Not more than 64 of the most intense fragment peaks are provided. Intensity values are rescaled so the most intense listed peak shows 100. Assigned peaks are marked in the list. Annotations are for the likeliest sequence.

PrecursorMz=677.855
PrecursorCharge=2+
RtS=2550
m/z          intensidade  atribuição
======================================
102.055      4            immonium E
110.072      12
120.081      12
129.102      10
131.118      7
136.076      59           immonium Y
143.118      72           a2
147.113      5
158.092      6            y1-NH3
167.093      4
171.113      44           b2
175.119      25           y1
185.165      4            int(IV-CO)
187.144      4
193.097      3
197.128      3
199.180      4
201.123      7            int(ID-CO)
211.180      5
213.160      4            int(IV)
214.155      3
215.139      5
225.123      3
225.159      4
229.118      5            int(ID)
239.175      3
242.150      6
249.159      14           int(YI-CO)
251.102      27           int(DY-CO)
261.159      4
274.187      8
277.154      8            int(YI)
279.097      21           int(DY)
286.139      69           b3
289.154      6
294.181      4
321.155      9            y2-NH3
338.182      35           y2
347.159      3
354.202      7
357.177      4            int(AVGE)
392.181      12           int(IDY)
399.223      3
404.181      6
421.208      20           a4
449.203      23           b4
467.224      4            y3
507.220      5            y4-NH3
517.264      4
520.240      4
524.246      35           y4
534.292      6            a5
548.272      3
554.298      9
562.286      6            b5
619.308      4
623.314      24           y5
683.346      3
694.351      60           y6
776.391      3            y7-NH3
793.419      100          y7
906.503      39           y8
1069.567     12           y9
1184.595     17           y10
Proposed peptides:
#1 GIDYIVAVGEYR 0.99
Modifications: none
Calculated mass: 1353.6929 Da
Explained intensity: 83%
Bonds covered: 10 of 11
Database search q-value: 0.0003
Protein match: UDP-N-acetylmuramoyl-tripeptide--D-alanyl-D-alanine ligase (murF, A3DE30)
Precursor neutral mass: 1353.695 Da
Residues whose order the peaks leave open: G1-I2

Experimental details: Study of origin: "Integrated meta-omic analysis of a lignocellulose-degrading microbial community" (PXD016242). Cells separated from substrate by centrifugation, bead-beating lysis, SDS-PAGE with each lane cut into 16 slices, in-gel trypsin digestion, C18 desalting; nanoLC-MS/MS on Q Exactive, 90 min gradient, data-dependent top-10, label-free quantification. Sample details: organism: SEM1b microbial consortium (Ruminiclostridium thermocellum, Coprothermobacter proteolyticus, Methanothermobacter thermautotrophicus and others); material: cells from culture; medium: spruce cellulose medium; time: 23 h. The digesting enzyme was trypsin. Instrument: Q Exactive; fragmentation: HCD.